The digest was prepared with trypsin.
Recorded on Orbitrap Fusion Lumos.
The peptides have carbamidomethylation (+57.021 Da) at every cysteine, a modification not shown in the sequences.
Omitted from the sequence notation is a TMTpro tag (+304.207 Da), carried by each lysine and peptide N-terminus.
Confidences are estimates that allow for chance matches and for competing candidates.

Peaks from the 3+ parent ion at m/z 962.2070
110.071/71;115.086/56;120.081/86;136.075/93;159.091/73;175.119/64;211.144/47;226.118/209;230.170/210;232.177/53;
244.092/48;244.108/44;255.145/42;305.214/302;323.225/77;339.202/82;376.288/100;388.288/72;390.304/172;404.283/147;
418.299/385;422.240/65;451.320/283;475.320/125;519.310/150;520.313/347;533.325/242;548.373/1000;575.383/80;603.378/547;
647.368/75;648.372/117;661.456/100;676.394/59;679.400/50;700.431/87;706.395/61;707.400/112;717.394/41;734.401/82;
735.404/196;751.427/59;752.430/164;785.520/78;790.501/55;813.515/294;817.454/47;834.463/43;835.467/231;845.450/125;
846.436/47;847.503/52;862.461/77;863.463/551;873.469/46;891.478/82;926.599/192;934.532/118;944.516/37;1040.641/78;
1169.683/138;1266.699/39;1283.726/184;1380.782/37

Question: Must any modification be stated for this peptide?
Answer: None to report.

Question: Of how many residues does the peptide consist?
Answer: Residue count: 20.

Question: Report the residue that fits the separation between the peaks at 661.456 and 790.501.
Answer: The match is glutamate (E): gap 129.045, residue mass 129.043.

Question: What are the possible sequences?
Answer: LGQPLLNENPQLTEGWEIPK
ID confidence: confident
Could also be: -

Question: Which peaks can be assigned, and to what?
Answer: y1 at 451.32, y2 at 548.37, y3 at 661.46, y4 at 790.50, b1 at 418.30, b2 at 475.32, b3 at 603.38, b4 at 700.43, b5 at 813.52, b6 at 926.60, b7 at 1040.64, b8 at 1169.68, b9 at 1283.73, b10 at 1380.78, b9-NH3 at 1266.70, a1 at 390.30, a3 at 575.38, a5 at 785.52, internal PL at 211.14, internal QP at 226.12, internal NE at 244.09, internal GW at 244.11, internal QPL at 339.20, Imm-W at 159.09, intact tag at 305.21